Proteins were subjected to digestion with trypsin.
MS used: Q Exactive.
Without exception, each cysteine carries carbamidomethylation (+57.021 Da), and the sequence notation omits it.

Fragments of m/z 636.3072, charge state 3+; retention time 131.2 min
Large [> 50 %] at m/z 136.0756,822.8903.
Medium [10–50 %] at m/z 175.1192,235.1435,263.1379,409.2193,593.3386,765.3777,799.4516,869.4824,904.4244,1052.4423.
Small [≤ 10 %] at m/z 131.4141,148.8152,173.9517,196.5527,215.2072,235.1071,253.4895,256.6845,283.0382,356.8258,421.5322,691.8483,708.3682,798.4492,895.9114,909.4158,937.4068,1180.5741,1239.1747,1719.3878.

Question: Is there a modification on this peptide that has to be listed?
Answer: No modifications to list.

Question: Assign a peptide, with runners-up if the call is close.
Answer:
* VYDFNARDFADALSFR (confidence 99%)

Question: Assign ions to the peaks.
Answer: {"136.0756": "immonium Y", "822.8903": "y14²⁺", "593.3386": "y5", "765.3777": "y13²⁺", "235.1435": "a2", "904.4244": "y15²⁺", "175.1192": "y1", "409.2193": "y3", "263.1379": "b2", "691.8483": "y12²⁺", "235.1071": "internal SF", "1180.5741": "y10-NH3", "895.9114": "y15-NH3²⁺", "708.3682": "y6"}